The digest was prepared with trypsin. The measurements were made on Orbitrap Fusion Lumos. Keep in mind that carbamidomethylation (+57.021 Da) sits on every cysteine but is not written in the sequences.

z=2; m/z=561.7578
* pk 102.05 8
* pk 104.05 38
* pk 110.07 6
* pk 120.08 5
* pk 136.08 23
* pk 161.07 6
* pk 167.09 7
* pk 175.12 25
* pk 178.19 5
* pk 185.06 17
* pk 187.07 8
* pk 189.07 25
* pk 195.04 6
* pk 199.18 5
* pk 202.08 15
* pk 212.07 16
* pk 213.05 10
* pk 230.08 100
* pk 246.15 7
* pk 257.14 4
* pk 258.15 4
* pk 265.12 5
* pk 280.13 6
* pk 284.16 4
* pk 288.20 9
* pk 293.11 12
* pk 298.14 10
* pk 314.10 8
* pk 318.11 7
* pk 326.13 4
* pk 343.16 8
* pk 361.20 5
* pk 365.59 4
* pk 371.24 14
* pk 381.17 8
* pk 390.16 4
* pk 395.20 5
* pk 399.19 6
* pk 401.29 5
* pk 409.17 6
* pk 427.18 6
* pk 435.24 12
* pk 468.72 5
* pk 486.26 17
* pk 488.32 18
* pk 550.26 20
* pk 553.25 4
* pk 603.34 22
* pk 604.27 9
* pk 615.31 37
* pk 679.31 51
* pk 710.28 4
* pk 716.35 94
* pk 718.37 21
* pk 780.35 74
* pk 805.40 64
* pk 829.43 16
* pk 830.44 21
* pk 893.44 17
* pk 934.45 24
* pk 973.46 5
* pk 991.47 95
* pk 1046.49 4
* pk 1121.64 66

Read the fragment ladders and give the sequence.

The neutral mass is 1121.501 Da for the 2+ precursor at m/z 561.7578.

Start at 19.018 (water plus a proton) and follow the y series from the C-terminus:
y1 175.12: +156.10 = R
y2 288.20: +113.08 = L/I
y3 401.29: +113.09 = L/I
y4 488.32: +87.03 = S
y5 603.34: +115.02 = D
y6 718.37: +115.03 = D
y7 805.40: +87.03 = S
y8 934.45: +129.05 = E
y9 991.47: +57.02 = G
From: last y ion; to: whole peptide (MH+); difference: 131.04 = M

b series (read from the N-terminus; start 1.007, a proton):
b2 189.07: +188.06 = possibly G + M, or S + T (order not shown)
b3 318.11: +129.04 = E

The matching sequence is MGESDDSILR, which has a calculated mass of 1121.502 Da. These steps cannot tell L from I.

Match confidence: 99%
Fragment ions: {"102.05": "E immonium", "104.05": "M immonium", "161.07": "a2", "175.12": "y1", "189.07": "b2", "288.20": "y2", "318.11": "b3", "401.29": "y3", "488.32": "y4", "603.34": "y5", "718.37": "y6", "805.40": "y7", "934.45": "y8", "973.46": "y9-H2O", "991.47": "y9"}